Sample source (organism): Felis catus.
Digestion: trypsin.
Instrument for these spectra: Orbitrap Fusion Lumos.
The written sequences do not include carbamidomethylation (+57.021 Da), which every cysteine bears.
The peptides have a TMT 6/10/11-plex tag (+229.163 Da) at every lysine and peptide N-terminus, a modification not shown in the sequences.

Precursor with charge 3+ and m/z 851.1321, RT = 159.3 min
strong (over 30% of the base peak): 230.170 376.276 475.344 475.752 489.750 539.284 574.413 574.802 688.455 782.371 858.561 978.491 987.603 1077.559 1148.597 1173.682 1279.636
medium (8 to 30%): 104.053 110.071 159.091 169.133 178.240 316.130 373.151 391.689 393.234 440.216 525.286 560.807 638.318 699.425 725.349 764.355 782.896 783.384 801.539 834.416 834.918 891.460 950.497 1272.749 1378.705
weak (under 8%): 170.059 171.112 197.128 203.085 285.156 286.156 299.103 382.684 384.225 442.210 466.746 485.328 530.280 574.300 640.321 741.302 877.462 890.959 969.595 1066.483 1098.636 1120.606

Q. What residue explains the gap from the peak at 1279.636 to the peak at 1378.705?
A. The interval measures 99.069 and matches valine (V), residue mass 99.068.

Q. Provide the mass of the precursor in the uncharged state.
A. 2550.374 Da, which is the difference m/z − 1.00728 multiplied by 3.

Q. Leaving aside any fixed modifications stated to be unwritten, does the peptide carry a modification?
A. The answer is no.

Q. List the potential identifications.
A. YMNSGPVVAMVWEGLNVVK 99%

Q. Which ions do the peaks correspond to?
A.
imm. M 104.053
imm. W 159.091
internal PV-CO 169.133
internal VA 171.112
internal PV 197.128
internal AM 203.085
cleaved tag 230.170
internal GLN 285.156
internal VW 286.156
internal WE 316.130
internal WEG 373.151
y1 376.276
internal GLNV 384.225
b1 393.234
y2 475.344
y3 574.413
b3 638.318
y4 688.455
b4 725.349
b5-H2O 764.355
b5 782.371
y5 801.539
y6 858.561
a7 950.497
y7-H2O 969.595
b7 978.491
y7 987.603
b8 1077.559
a9 1120.606
b9 1148.597
y8 1173.682
y9 1272.749
b10 1279.636
b11 1378.705

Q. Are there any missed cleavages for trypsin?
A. Missed sites: 0.

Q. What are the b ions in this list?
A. b1, b3, b4, b5, b7, b8, b9, b10 and b11.